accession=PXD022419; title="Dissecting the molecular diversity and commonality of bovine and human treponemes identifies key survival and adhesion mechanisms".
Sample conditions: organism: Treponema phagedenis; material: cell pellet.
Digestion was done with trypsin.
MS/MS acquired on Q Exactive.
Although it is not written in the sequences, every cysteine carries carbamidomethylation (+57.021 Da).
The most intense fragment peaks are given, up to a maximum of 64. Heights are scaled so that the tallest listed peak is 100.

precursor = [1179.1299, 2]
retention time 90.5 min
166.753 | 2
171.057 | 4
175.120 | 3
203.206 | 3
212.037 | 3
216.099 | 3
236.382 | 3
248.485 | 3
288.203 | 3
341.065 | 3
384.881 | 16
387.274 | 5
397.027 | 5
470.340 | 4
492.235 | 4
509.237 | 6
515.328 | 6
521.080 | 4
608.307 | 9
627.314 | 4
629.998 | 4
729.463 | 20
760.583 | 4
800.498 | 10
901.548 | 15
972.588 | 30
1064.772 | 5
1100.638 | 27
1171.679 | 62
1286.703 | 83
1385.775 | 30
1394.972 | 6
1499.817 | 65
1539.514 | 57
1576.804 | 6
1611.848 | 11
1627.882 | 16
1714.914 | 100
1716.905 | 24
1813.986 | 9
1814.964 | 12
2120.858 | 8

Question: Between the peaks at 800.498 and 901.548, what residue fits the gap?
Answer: The gap is 101.050, which matches threonine (T), residue mass 101.048.

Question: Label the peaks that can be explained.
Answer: 175.120 [y1], 288.203 [y2], 387.274 [y3], 515.328 [y4], 729.463 [y6], 800.498 [y7], 901.548 [y8], 972.588 [y9], 1100.638 [y10], 1171.679 [y11], 1286.703 [y12], 1385.775 [y13], 1499.817 [y14], 1627.882 [y15], 1714.914 [y16], 1813.986 [y17], 216.099 [int SQ]

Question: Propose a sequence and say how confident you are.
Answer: {"GNLTGTVSQNVDAQATATLQVLR": "99%"}